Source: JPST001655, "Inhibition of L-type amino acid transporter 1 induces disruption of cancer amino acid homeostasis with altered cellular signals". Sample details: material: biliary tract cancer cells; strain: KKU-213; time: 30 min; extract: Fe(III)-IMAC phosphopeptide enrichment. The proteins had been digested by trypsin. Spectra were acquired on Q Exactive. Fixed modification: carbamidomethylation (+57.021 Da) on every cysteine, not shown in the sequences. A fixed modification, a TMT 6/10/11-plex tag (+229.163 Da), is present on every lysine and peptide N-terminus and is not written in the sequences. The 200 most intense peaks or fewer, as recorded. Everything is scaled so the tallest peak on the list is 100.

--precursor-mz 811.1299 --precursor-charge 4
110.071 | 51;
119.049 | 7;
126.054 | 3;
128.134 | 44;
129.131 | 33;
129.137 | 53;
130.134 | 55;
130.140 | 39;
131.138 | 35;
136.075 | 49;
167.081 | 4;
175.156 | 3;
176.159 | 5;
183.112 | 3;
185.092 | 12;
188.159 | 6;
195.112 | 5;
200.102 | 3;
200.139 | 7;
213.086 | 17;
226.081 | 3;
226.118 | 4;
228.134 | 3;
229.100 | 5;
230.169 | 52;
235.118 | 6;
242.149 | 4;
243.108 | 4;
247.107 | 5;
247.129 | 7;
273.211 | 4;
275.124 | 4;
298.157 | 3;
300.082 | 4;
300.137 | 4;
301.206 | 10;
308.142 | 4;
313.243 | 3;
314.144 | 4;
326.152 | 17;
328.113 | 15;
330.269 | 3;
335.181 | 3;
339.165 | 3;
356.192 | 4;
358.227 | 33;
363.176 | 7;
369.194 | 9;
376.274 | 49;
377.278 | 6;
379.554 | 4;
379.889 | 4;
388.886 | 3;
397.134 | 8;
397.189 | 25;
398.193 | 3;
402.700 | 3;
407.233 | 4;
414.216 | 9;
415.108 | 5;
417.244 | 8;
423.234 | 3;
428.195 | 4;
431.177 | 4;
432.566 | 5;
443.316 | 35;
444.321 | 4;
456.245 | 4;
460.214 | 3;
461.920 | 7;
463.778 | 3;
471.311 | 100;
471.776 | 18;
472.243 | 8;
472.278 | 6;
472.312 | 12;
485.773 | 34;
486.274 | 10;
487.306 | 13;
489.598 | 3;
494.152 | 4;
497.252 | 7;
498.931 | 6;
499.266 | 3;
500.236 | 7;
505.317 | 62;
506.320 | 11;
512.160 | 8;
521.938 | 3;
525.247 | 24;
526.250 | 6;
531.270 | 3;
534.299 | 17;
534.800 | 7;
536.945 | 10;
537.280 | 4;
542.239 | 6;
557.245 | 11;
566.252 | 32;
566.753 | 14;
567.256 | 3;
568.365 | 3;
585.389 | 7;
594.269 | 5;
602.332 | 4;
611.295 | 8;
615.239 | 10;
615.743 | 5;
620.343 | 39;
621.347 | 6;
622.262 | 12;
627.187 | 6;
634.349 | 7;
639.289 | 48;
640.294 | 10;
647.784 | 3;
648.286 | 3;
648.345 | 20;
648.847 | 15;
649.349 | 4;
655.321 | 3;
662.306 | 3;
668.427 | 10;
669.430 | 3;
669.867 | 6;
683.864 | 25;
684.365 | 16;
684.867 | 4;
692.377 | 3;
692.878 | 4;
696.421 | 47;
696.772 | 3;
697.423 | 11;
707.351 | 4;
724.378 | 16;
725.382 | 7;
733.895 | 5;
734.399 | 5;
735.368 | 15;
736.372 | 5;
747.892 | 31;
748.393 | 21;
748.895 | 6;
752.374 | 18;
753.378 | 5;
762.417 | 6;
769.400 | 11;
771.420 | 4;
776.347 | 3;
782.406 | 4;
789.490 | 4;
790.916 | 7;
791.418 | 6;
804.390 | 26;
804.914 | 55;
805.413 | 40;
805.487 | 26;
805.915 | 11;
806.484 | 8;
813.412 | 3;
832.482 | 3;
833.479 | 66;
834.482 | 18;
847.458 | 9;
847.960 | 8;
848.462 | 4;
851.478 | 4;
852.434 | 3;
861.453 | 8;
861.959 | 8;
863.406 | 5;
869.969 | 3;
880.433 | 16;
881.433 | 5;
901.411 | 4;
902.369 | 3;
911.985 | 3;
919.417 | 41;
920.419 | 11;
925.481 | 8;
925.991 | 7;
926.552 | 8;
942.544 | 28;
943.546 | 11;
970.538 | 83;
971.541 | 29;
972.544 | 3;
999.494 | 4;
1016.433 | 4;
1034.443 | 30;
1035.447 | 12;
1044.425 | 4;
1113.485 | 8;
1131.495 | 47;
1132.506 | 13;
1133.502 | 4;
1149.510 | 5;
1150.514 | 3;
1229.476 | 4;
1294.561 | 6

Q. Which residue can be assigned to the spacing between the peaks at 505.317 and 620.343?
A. The gap is 115.026, which matches aspartate (D), residue mass 115.027.

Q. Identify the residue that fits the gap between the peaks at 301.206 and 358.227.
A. The residue matching the gap of 57.021 is glycine (G), residue mass 57.021.

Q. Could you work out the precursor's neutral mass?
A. Subtract 1.00728 from the m/z and multiply the result by 4: 3240.490 Da.

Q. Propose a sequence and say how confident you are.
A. AGIPQHHPPMAQNLQYPDDS(ph)DDEK
Conf.: 0.99
Close rivals: -

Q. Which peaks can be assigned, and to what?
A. imm(H) (110.071), reporter ion (128.134), reporter ion (129.131), reporter ion (129.137), reporter ion (130.134), reporter ion (130.140), reporter ion (131.138), imm(Y) (136.075), int. PD-CO (185.092), int. PP (195.112), int. AQ (200.102), int. NL-CO (200.139), int. PD (213.086), int. PQ (226.118), int. NL (228.134), int. PM (229.100), tag ion (230.169), int. HP (235.118), int. LQ (242.149), int. QN (243.108), int. HH-CO (247.129), a1 (273.211), int. HH (275.124), int. PMA (300.137), b1 (301.206), int. AQN (314.144), int. PPM (326.152), int. PDD (328.113), int. QNL (356.192), b2 (358.227), int. PQH (363.176), y1 (376.274), y1 iso1 (377.278), b9+++ (388.886), int. PPMA (397.189), int. PPMA iso1 (398.193), y5-H3PO4++ (402.700), b6++ (417.244), int. PMAQ (428.195), b10+++ (432.566), a3 (443.316), a3 iso1 (444.321), b11+++ (456.245), y6-H3PO4++ (460.214), b3 (471.311), b7++ (485.773), b7++ iso1 (486.274), y2-H2O (487.306), b12+++ (498.931), b12+++ iso1 (499.266), int. PQHH (500.236), y2 (505.317), y2 iso1 (506.320), int. PPMAQ (525.247), int. PPMAQ iso1 (526.250), b8++ (534.299), b8++ iso1 (534.800), b13+++ (536.945), b13+++ iso1 (537.280), int. PMAQN (542.239), y8-H3PO4++ (566.252), y8-H3PO4++ iso1 (566.753), y8-H3PO4++ iso2 (567.256), b4 (568.365), y3-H2O (602.332), y8++ (615.239), y8++ iso1 (615.743), y3 (620.343), y3 iso1 (621.347), int. PPMAQN (639.289), int. PPMAQN iso1 (640.294), y9-H3PO4++ (647.784), y9-H3PO4++ iso1 (648.286), b10++ (648.345), b10++ iso1 (648.847), b10++ iso2 (649.349), int. PMAQNL (655.321), a5 (668.427), a5 iso1 (669.430), b11++ (683.864), b11++ iso1 (684.365), b11++ iso2 (684.867), b5 (696.421), y9++ (696.772), b5 iso1 (697.423), y4 (735.368), y4 iso1 (736.372), b12++ (747.892), b12++ iso1 (748.393), b12++ iso2 (748.895), y5-H3PO4 (804.390), b13++ (804.914), b13++ iso1 (805.413), a6 (805.487), b13++ iso2 (805.915), a6 iso1 (806.484), b6 (833.479), b6 iso1 (834.482), b14++ (861.453), b14++ iso1 (861.959), y5 (902.369), y6-H3PO4 (919.417), y6-H3PO4 iso1 (920.419), b15++ (925.481), b15++ iso1 (925.991), a7 (942.544), a7 iso1 (943.546), b7 (970.538), b7 iso1 (971.541), b7 iso2 (972.544), y7-H3PO4 (1034.443), y7-H3PO4 iso1 (1035.447), y8-H3PO4 (1131.495), y8-H3PO4 iso1 (1132.506), y8-H3PO4 iso2 (1133.502), y8 (1229.476), y9-H3PO4 (1294.561)

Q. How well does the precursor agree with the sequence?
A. Taking 811.1311 as the calculated m/z, the error equals -1.5 ppm.

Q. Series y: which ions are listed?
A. y1, y2, y3, y4, y5, y8 and y9.

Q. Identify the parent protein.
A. Nectin-1 (NECTIN1, Q15223), residues 403 to 426.